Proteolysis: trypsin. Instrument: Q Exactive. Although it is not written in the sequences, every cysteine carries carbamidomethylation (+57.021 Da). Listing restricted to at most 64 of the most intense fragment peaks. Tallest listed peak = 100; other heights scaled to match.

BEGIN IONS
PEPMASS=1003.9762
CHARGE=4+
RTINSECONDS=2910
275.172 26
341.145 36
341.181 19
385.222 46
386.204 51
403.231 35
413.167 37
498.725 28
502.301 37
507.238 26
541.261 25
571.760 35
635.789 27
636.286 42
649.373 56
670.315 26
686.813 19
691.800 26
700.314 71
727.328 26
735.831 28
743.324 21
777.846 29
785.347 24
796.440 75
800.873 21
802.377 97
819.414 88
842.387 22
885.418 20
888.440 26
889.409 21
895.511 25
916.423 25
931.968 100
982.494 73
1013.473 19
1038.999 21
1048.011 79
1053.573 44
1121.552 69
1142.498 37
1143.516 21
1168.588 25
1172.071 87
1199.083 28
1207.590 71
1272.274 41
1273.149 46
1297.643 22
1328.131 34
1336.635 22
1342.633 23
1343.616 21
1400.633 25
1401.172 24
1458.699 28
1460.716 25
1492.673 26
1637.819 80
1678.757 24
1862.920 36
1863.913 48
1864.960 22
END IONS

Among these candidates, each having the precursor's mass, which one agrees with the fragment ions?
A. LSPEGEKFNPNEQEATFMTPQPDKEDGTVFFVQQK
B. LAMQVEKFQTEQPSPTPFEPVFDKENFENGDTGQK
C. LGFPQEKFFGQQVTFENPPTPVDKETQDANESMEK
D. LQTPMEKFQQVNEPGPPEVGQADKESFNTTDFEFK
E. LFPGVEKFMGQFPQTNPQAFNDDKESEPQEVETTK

A
b and y ions matched: 20 for A, 1 for B, 1 for C, 4 for D and 1 for E.

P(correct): 0.99
Annotation: y2 at 275.172, PNE internal at 341.145, PDK internal at 341.181, y3-18 at 385.222, y3-17 at 386.204, y3 at 403.231, PEGE internal at 413.167, y4 at 502.301, PEGEK internal at 541.261, y5 at 649.373, b13-17^2 at 727.328, y6 at 796.440, y14^2 at 819.414, b8 at 888.440, y7 at 895.511, y16^2 at 931.968, y17^2 at 982.494, y18-18^2 at 1038.999, y18^2 at 1048.011, y9 at 1053.573, y19^2 at 1121.552, y10 at 1168.588, y20^2 at 1172.071, y21-17^2 at 1199.083, y21^2 at 1207.590, y11 at 1297.643, b12 at 1342.633, y14 at 1637.819, y16 at 1862.920, y16 iso1 at 1863.913